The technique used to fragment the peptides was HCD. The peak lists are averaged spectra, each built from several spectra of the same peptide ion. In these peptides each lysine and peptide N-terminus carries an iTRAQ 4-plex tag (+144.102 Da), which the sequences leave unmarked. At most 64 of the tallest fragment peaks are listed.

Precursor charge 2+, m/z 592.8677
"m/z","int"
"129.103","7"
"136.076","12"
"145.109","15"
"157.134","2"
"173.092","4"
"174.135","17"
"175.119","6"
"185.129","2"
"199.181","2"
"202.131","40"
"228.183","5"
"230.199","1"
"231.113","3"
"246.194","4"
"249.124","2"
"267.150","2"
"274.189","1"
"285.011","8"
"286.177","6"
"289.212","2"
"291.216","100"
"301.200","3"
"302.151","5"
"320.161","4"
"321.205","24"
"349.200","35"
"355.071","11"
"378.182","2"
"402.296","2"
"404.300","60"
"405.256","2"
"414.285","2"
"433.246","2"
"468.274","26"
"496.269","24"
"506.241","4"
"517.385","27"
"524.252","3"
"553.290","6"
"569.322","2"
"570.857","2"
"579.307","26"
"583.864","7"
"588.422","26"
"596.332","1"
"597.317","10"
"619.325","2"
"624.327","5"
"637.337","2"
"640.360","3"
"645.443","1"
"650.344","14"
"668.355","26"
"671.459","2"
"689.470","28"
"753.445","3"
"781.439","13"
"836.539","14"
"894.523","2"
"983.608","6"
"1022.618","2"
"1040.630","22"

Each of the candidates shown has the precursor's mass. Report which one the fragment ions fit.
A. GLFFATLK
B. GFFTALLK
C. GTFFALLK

(B)
Looking at matched b and y ions, we get 6 for A, 14 for B and 10 for C.

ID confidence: near certain
Labelled peaks: 291.216 (y1), 404.300 (y2), 202.131 (b1), 349.200 (b2), 689.470 (y5), 517.385 (y3), 468.274 (a3), 588.422 (y4), 579.307 (b4-H2O), 668.355 (b5), 321.205 (a2), 496.269 (b3), 174.135 (a1), 145.109 (cleaved tag), 650.344 (b5-H2O), 836.539 (y6), 781.439 (b6), 597.317 (b4), 583.864 (precursor-H2O++), 983.608 (y7), 286.177 (internal TAL), 302.151 (internal FTA-H2O), 320.161 (internal FTA), 173.092 (internal TA), 231.113 (internal FT-H2O), 640.360 (a5), 753.445 (a6), 894.523 (b7), 433.246 (internal FTAL), 249.124 (internal FT), 569.322 (a4), 185.129 (internal AL), 671.459 (y5-H2O), 157.134 (internal AL-CO), 274.189 (y1-NH3)